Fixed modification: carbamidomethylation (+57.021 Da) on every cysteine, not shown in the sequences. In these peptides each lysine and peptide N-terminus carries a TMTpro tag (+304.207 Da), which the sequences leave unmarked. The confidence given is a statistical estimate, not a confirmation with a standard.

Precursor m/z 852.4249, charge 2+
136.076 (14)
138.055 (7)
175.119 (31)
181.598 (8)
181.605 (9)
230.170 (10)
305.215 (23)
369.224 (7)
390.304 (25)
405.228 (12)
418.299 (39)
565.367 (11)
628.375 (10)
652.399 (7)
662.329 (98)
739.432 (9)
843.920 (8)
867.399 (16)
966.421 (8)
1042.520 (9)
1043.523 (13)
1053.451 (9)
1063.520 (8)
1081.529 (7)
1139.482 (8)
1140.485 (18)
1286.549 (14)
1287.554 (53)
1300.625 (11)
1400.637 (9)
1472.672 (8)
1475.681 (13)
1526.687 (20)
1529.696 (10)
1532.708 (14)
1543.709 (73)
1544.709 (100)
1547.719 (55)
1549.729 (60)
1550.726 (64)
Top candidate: IFSSMGDAGEMVR
Match confidence: very high
Runners-up: none in contention
PTMs: only the fixed ones; Molecular formula: C66[13C]7H119N17[15N]2O23S2; Calculated mass: 1702.8343 Da; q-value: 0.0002
Annotated peaks: 175.119 is y_1; 305.215 is whole tag; 390.304 is a_1; 405.228 is y_3; 418.299 is b_1; 565.367 is b_2; 652.399 is b_3; 662.329 is y_6; 739.432 is b_4; 1042.520 is b_7; 1139.482 is y_11; 1286.549 is y_12

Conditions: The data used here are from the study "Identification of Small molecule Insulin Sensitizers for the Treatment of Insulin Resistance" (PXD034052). Sample source (organism): Mus musculus. Recorded for this sample: multiplex: pooled TMTpro-16plex channels of mixed experimental conditions. Enzymatic digestion was performed using trypsin. The instrument in this experiment was Orbitrap Eclipse; ions were fragmented by HCD.